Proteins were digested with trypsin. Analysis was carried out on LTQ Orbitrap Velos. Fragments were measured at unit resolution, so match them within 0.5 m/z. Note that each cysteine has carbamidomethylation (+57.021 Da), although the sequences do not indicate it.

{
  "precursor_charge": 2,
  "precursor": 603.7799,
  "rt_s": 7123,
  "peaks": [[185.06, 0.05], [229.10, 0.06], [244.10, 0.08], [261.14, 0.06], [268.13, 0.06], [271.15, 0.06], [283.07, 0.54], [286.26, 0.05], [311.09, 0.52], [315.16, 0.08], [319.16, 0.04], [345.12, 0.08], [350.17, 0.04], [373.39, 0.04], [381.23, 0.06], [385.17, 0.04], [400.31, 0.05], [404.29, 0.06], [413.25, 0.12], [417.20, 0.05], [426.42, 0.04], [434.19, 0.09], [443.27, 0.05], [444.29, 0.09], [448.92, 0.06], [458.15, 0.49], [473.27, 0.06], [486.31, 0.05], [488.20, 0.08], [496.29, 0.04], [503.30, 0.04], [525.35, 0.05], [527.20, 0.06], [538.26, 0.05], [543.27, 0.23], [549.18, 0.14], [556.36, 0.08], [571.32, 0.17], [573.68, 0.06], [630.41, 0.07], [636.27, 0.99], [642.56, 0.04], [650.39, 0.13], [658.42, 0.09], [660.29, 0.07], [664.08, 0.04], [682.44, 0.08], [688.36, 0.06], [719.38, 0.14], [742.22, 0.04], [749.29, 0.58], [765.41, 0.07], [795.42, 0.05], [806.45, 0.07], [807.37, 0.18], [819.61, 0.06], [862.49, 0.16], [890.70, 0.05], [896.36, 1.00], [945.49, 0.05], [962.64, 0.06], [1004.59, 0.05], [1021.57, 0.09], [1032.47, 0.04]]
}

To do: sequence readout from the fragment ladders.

For precursor m/z 603.7799 and charge 2+: neutral mass 1205.545 Da.

Starting from water plus a proton (19.018), the y series reads from the C-terminus:
y ion 319.16: +300.14 = a gap consistent with H + Y, or N + W
y ion 434.19: +115.03 = D
y ion 549.18: +114.99 = D
y ion 636.27: +87.09 = S
y ion 749.29: +113.02 = L/I
y ion 896.36: +147.07 = F
From the final y ion to the whole peptide (MH+): 310.19 = a gap consistent with F + Y, or M(+15.99) + Y

b series (read from the N-terminus; start 1.007, a proton):
b2 311.09: +310.08 = a gap consistent with F + Y, or M(+15.99) + Y
b3 458.15: +147.06 = F
b4 571.32: +113.17 = L/I
b5 658.42: +87.10 = S
b ion 945.49: +287.07 = a gap consistent with M + R, or T + W
b ion 1032.47: +86.98 = S
Remaining mass between the last b ion and MH+ - H2O: 156.07 = R

Across the two ladders, b 945.49 to the complement of y 319.16: 57.09 = G

These singly charged ions give only part of the sequence: {310.08}FLSDDGSR. L is written for L/I.

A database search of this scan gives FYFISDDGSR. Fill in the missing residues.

Gap 310.08 -> FY (310.132)
The peptide's calculated mass is 1205.535 Da.

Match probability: 99%
Interpreted peaks: y2-H2O = 244.10, a2 = 283.07, b2 = 311.09, y3 = 319.16, y4-NH3 = 417.20, y4 = 434.19, b3 = 458.15, a4 = 543.27, y5 = 549.18, b4 = 571.32, y6 = 636.27, b5 = 658.42, y7 = 749.29, y8 = 896.36, b8 = 945.49, b9 = 1032.47